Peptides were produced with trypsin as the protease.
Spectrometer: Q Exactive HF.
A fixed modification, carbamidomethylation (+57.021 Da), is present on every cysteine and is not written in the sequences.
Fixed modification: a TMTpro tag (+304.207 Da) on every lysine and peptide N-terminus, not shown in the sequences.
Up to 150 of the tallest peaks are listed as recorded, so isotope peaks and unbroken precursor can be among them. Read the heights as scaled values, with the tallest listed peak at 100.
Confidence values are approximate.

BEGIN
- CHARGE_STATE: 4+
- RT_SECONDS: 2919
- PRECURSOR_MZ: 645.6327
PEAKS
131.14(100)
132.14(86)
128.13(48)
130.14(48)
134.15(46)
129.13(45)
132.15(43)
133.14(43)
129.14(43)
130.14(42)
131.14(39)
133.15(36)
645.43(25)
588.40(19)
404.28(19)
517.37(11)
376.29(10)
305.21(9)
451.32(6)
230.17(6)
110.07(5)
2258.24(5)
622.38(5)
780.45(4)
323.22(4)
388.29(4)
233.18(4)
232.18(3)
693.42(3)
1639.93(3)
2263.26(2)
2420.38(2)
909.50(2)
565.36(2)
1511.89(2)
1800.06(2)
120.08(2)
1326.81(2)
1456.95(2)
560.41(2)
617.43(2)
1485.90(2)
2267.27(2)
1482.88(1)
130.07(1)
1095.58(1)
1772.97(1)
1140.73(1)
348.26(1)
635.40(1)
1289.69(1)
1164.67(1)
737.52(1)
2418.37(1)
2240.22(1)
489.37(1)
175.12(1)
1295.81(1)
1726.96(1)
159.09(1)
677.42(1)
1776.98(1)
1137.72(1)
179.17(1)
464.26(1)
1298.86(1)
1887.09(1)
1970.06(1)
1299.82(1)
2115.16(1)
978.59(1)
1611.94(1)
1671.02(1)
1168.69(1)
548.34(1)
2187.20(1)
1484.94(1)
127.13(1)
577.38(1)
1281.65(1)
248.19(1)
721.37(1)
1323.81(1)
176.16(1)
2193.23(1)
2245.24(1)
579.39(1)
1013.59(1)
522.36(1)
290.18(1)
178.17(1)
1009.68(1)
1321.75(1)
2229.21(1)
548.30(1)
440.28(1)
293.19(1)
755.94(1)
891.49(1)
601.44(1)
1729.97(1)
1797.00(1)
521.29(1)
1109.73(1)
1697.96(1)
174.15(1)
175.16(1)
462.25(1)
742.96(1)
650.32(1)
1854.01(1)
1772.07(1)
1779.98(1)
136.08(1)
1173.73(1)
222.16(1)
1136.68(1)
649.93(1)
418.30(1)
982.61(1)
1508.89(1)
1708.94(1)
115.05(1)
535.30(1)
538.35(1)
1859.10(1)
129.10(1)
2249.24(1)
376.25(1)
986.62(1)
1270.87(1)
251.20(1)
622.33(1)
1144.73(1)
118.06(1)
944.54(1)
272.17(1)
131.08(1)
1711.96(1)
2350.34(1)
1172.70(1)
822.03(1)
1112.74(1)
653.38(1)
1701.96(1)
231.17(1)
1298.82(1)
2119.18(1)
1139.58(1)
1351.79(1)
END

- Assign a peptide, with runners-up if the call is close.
  KKEWWESAGNK (99%)

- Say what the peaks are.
  * 451.32 = y1
* 565.36 = y2
* 622.38 = y3
* 693.42 = y4
* 780.45 = y5
* 909.50 = y6
* 1095.58 = y7
* 1281.65 = y8
* 737.52 = b1
* 1298.86 = b3
* 649.93 = b3++
* 1484.94 = b4
* 1671.02 = b5
* 1800.06 = b6
* 1887.09 = b7
* 653.38 = b8+++
* 548.34 = y2-NH3
* 891.49 = y6-H2O
* 1270.87 = a3
* 1456.95 = a4
* 1772.07 = a6
* 1859.10 = a7
* 159.09 = Imm-W
* 305.21 = cleaved tag
* 127.13 = tag reporter
* 128.13 = tag reporter
* 129.13 = tag reporter
* 129.14 = tag reporter
* 130.14 = tag reporter
* 130.14 = tag reporter
* 131.14 = tag reporter
* 131.14 = tag reporter
* 132.14 = tag reporter
* 132.15 = tag reporter
* 133.14 = tag reporter
* 133.15 = tag reporter
* 134.15 = tag reporter

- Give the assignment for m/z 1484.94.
  It is b4 at m/z 1484.94: the first 4 residues (KKEW), charge 1+.